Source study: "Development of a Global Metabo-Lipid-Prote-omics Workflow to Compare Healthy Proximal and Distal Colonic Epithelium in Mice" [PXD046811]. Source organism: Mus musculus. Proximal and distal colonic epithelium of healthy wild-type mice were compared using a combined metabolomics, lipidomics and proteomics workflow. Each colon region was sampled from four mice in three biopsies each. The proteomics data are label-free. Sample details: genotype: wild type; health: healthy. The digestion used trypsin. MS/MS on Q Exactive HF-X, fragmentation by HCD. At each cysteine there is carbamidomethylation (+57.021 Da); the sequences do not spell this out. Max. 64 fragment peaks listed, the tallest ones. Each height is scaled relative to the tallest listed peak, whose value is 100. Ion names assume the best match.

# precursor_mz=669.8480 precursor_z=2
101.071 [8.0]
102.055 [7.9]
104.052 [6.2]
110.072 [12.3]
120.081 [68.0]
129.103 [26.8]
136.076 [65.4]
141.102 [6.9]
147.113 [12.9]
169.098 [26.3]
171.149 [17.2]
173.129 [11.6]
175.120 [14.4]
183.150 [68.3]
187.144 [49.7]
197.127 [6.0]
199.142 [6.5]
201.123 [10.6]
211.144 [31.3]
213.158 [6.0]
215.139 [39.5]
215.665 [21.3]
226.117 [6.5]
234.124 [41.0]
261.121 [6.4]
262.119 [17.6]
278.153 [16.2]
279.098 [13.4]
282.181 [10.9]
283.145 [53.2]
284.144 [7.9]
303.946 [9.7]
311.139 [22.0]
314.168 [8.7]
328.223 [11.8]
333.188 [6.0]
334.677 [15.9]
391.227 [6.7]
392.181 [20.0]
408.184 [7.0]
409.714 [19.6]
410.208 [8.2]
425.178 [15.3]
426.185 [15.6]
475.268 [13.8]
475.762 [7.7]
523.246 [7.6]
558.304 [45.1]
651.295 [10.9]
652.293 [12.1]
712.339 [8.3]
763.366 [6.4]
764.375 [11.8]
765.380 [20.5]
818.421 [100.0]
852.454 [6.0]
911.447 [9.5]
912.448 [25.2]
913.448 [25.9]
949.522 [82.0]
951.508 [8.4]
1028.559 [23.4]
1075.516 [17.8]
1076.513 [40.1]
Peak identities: 101.071 -> immonium Q; 120.081 -> immonium F; 129.103 -> y1-H2O; 136.076 -> immonium Y; 147.113 -> y1; 283.145 -> a2; 311.139 -> b2; 409.714 -> y6++; 558.304 -> y4; 818.421 -> y6; 1028.559 -> y8
Leading candidate: FYPIPYPQWK
Estimated probability: 99%
Could also be: none
Formula: C70H91N13O14
Calculated mass: 1337.6808 Da
Precursor error: +0.4 ppm
Matched intensity: 33%
Backbone bonds with an ion: 4 of 9
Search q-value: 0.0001
Stretches of unproven order: F1-Y2, P3-I4, P5-Y6, P7-W9